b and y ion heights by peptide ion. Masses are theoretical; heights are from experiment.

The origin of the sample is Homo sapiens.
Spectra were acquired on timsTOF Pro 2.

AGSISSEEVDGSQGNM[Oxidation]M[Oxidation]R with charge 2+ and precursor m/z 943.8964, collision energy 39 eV
322.154	920	y2
469.190	872	y3
583.233	999	y4
632.289	775	b7
640.254	914	y5
768.313	375	y6
855.345	593	y7
860.400	672	b9
912.366	430	y8
975.427	666	b10
1027.393	587	y9
1032.448	987	b11
1119.480	569	b12
1126.462	520	y10
1471.579	454	y13
1558.611	472	y14

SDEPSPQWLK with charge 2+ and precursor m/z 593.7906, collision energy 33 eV
203.066	887	b2
260.197	426	y2
332.109	351	b3
429.162	432	b4
446.276	642	y3
516.194	63	b5
574.335	302	y4
671.388	570	y5
741.305	248	b7
758.420	521	y6
855.472	999	y7
927.384	403	b8
984.515	253	y8
1040.468	300	b9
1099.542	331	y9

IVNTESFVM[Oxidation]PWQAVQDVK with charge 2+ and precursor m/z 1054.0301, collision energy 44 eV
246.181	523	y2
327.203	738	b3
361.208	999	y3
557.293	360	b5
588.335	294	y5
659.372	341	y6
787.431	448	y7
890.462	336	b8
1037.497	294	b9
1070.563	369	y9

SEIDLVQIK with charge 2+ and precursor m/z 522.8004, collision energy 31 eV
217.082	223	b2
260.197	252	y2
388.255	278	y3
445.193	283	b4
487.324	432	y4
558.277	141	b5
600.408	213	y5
715.435	999	y6
828.519	527	y7
957.562	120	y8

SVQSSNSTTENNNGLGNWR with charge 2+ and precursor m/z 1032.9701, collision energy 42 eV
315.166	544	b3
361.198	361	y2
402.198	619	b4
475.241	676	y3
489.230	535	b5
532.263	999	y4
603.273	793	b6
702.368	502	y6
816.411	581	y7
930.454	554	y8
1021.443	497	b10
1044.497	145	y9
1173.540	577	y10
1462.667	431	y13

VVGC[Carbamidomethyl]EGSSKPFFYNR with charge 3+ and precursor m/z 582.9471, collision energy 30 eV
452.225	736	y3
545.239	434	b5
573.291	492	y9^2+
599.294	608	y4
601.801	515	y10^2+
666.323	209	y11^2+
746.338	697	y12^2+
746.362	438	y5
774.849	732	y13^2+
824.383	228	y14^2+
843.415	999	y6
971.510	507	y7
1145.574	341	y9
1202.595	213	y10
1331.638	519	y11

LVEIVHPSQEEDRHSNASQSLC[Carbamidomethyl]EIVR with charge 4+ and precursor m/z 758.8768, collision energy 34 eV
274.187	842	y2
338.676	354	y5^2+
342.202	447	b3
455.286	482	b4
516.314	453	y4
546.279	540	y9^2+
554.355	511	b5
676.345	976	y5
691.414	290	b6
789.429	842	y6
828.915	784	y14^2+
876.461	581	y7
950.950	500	y16^2+
1004.519	407	y8
1014.990	784	b18^2+
1079.020	947	b19^2+
1091.551	197	y9
1132.600	488	b10
1171.543	999	y20^2+
1179.078	784	b21^2+

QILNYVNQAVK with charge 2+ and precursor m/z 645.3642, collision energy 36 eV
246.181	992	y2
445.277	903	y4
559.320	880	y5
658.388	540	y6
821.452	999	y7
935.495	918	y8
1048.579	289	y9

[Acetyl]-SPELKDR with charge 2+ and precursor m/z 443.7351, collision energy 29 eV
227.103	248	b2
290.146	271	y2
356.145	290	b3
418.241	511	y3
469.229	196	b4
531.325	480	y4
597.324	183	b5
660.367	999	y5
712.351	121	b6
757.420	204	y6

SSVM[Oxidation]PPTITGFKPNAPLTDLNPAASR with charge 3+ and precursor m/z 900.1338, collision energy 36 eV
274.140	524	b3
421.175	801	b4
501.278	444	y5
935.495	530	y18^2+
1139.613	999	y22^2+
1436.749	389	y14

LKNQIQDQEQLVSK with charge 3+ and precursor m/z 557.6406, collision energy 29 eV
234.145	388	y2
333.213	861	y3
446.297	477	y4
484.288	384	b4
574.356	593	y5
594.317	999	y10^2+
597.372	731	b5
703.398	606	y6
779.415	343	y13^2+
831.457	678	y7
840.457	321	b7
946.484	357	y8
1074.543	450	y9